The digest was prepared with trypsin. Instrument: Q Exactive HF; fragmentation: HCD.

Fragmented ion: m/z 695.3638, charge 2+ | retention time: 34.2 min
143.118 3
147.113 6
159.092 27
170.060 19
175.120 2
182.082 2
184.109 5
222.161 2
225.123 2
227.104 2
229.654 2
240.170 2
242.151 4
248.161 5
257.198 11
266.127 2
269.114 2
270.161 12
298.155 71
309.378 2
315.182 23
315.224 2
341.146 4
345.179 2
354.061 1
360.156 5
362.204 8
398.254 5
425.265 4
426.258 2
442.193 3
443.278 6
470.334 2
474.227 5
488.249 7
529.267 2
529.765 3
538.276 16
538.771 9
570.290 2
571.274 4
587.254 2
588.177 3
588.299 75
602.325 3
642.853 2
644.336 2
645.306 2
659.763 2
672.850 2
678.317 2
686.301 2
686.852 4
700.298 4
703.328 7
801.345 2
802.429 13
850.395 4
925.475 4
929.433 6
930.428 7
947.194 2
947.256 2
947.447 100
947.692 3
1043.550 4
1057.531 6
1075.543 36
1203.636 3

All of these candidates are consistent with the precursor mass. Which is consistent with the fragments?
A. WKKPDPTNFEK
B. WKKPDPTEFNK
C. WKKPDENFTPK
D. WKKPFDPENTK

D

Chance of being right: 99%
Identified fragments: y1+ (147.113), imm(W) (159.092), internal PE (227.104), y2+ (248.161), internal KK (257.198), b2-NH3+ (298.155), b2+ (315.182), internal PEN (341.146), y3-NH3+ (345.179), internal PFD (360.156), y3+ (362.204), b3-H2O+ (425.265), internal PENT (442.193), b3+ (443.278), y8++ (474.227), internal KPFD (488.249), y9-H2O++ (529.267), y9-NH3++ (529.765), y9++ (538.276), y5-H2O+ (570.290), y5-NH3+ (571.274), y5+ (588.299), y10++ (602.325), y6-NH3+ (686.301), precursor-NH3++ (686.852), internal PFDPEN (700.298), y6+ (703.328), b6+ (802.429), y7+ (850.395), y8-H2O+ (929.433), y8-NH3+ (930.428), y8+ (947.447), y9-H2O+ (1057.531), y9+ (1075.543), y10+ (1203.636)